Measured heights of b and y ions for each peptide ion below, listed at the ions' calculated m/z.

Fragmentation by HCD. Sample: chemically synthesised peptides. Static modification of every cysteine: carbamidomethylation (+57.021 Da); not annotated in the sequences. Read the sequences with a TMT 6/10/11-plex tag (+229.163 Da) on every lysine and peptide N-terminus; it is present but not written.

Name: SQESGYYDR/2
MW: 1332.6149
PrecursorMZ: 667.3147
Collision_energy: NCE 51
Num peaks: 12
175.119 100 y1
290.146 8 y2
317.202 31 b1
445.261 27 b2
453.209 4 y3
574.303 30 b3
616.273 2 y4
661.335 26 b4
673.294 4 y5
718.357 23 b5
760.326 5 y6
881.420 1 b6

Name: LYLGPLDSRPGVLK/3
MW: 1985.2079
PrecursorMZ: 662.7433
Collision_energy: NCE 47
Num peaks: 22
343.254 100 b1
371.755 8 y5 2+
376.276 49 y1
449.805 2 y6 2+
489.360 33 y2
493.321 40 y7 2+
506.318 69 b2
588.428 6 y3
619.402 20 b3
645.450 16 y4
655.903 1 y10 2+
676.423 37 b4
684.414 3 y11 2+
740.956 2 y12 2+
742.502 36 y5
822.488 2 y13 2+
886.560 2 b6
985.636 5 y7
1001.587 5 b7
1088.619 1 b8
1310.799 1 y10
1367.821 2 y11

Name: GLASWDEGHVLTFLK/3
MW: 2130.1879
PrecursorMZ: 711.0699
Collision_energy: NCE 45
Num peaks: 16
287.192 23 b1
376.276 61 y1
400.276 43 b2
471.313 56 b3
489.360 36 y2
558.345 63 b4
591.791 7 b9 2+
636.428 24 y3
641.325 1 b10 2+
737.476 25 y4
744.424 14 b5
850.560 19 y5
859.451 100 b6
949.628 5 y6
988.494 38 b7
1045.515 60 b8

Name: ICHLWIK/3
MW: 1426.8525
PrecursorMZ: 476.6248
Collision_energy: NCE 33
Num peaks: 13
320.676 100 b3 2+
338.223 2 y3 2+
343.254 8 b1
376.276 58 y1
377.218 27 b4 2+
470.257 7 b5 2+
489.360 55 y2
503.285 23 b2
526.799 2 b6 2+
640.344 36 b3
675.439 35 y3
753.428 8 b4
788.523 4 y4

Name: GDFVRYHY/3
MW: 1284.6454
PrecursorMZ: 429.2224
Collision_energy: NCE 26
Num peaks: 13
182.081 22 y1
319.140 3 y2
402.219 27 b2
402.732 27 b5 2+
442.724 15 y6 2+
482.203 2 y3
484.264 24 b6 2+
549.287 13 b3
552.793 100 b7 2+
638.305 4 y4
648.355 2 b4
737.373 2 y5
967.520 2 b6